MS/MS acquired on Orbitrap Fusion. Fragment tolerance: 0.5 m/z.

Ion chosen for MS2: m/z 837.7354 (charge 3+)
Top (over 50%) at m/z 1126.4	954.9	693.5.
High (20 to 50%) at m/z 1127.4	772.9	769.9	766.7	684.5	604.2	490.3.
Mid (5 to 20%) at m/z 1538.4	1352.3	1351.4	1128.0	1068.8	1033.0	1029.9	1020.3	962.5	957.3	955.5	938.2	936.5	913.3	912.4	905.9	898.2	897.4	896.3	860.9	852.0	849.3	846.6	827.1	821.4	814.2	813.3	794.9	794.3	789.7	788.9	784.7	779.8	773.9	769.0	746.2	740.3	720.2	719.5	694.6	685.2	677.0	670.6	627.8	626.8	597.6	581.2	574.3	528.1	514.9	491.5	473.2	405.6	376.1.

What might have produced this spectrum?
[+229.1629]-GGETAQS[+79.9663]ADPQWEQLNNK[+229.1629]
Reliability: 95%
Other contenders: none in contention

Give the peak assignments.
y1+ 376.1 | b3+ 473.2 | y2+ 490.3 | b9-H3PO4++ 514.9 | b4+ 574.3 | y3+ 604.2 | y9-H2O++ 684.5 | y9++ 693.5 | b12-H3PO4++ 720.2 | b14-H3PO4++ 849.3 | y12-H2O++ 860.9 | b15-H3PO4++ 905.9 | a7+ 912.4 | b8-H3PO4+ 913.3 | b15++ 954.9 | b16-H3PO4++ 962.5 | y15++ 1020.3 | b17++ 1068.8 | b9+ 1126.4 | b9+ iso1 1127.4 | b11+ 1351.4 | b11+ iso1 1352.3

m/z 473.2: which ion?
m/z 473.2 is labelled b3+, which refers to the first 3 residues (GGE), charge 1+.

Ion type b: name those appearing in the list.
b3, b4, b9, b11, b15 and b17.

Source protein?
Heparin cofactor 2 (SERPIND1, P05546), residues 31 to 48.

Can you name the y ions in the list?
y1, y2, y3, y9 and y15.